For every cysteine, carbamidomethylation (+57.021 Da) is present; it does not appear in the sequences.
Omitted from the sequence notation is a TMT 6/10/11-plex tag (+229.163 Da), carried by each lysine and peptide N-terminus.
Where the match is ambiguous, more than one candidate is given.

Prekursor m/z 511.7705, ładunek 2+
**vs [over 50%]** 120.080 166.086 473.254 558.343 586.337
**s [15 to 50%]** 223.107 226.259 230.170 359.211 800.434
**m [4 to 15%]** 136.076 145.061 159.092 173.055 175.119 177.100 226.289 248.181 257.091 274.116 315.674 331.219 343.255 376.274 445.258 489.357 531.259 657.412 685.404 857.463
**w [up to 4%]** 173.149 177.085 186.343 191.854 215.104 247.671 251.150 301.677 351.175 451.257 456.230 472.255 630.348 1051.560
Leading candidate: ENLVDGF (prob. 99%)
Mods: only the fixed ones
Formula: C43[13C]4H72N9[15N]O15
Theoretical neutral mass: 1021.5283 Da
Cleavages seen: 6 of 6
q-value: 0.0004
Source protein: Negative elongation factor E (NELFE, P18615)
Protein positions: 374-380
Order not shown by the fragments: none
Assigned peaks: b2 (473.254) | imm F (120.080) | b3 (586.337) | y1 (166.086) | a3 (558.343) | cleaved tag (230.170) | y2 (223.107) | b5 (800.434) | b1 (359.211) | b4 (685.404) | a2 (445.258) | a1 (331.219) | int. DG (173.055) | int. DG-28 (145.061) | a4 (657.412) | b2-17 (456.230)

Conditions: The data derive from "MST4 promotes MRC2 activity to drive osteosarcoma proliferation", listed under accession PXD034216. Sampled organism(s): Homo sapiens. The sample: strain: SaOS-2; material: osteosarcoma cells; tmt mix: MST4 overexpression and empty vector control, three replicates each. Protease used: trypsin. Fragmentation: HCD; instrument: Orbitrap Fusion.